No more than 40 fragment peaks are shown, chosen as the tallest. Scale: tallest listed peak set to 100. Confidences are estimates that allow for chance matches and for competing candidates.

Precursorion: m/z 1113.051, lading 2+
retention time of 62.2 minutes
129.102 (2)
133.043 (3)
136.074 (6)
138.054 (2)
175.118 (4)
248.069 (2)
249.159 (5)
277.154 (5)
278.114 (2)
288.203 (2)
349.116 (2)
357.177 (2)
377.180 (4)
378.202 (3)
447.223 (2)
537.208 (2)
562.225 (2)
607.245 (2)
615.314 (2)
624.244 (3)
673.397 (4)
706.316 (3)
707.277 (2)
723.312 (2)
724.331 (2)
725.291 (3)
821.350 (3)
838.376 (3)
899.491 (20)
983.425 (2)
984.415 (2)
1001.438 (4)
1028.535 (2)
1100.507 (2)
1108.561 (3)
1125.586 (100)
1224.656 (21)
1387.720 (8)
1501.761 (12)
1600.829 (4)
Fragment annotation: 175.118: y1+ +R | 288.203: y2+ +L | 673.397: y6+ | 899.491: y8+ +PE | 1028.535: y9+ +E | 1125.586: y10+ +P | 1224.656: y11+ +V | 1387.720: y12+ +Y | 1501.761: y13+ +N | 1600.829: y14+ +V | 277.154: b2+ +YL | 378.202: b3+ +T | 724.331: b6+ +SC[Carbamidomethyl]V | 838.376: b7+ +N | 1001.438: b8+ +Y | 1100.507: b9+ +V | 1108.561: y10-NH3+ | 447.223: b4-H2O+ | 706.316: b6-H2O+ | 821.350: b7-NH3+ | 983.425: b8-H2O+ | 984.415: b8-NH3+ | 249.159: a2+ | 248.069: SC[Carbamidomethyl] internal | 278.114: NY internal | 349.116: TSC[Carbamidomethyl] internal | 377.180: VNY internal | 537.208: C[Carbamidomethyl]VNY internal | 133.043: imm(C(cam)) | 136.074: imm(Y)
Call: YLTSC[Carbamidomethyl]VNYVPEPENSALLR
Probability correct: 0.99
Other possibilities: none
Mods: carbamidomethylation on C5
Explained intensity: 92%
Protein match: 26S proteasome non-ATPase regulatory subunit 2 (PSMD2, Q13200)
Position in protein: 232-250
Protein's organism: Homo sapiens
Observed mass: 2224.087 Da
Residues whose order the peaks leave open: Y1-L2, S4-C5, P12-E13, N14-L17

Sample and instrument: Species: Homo sapiens. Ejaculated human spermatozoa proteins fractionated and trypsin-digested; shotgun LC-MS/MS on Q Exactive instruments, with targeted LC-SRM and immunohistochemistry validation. Sample details: material: ejaculated spermatozoa. Fragmentation technique: HCD.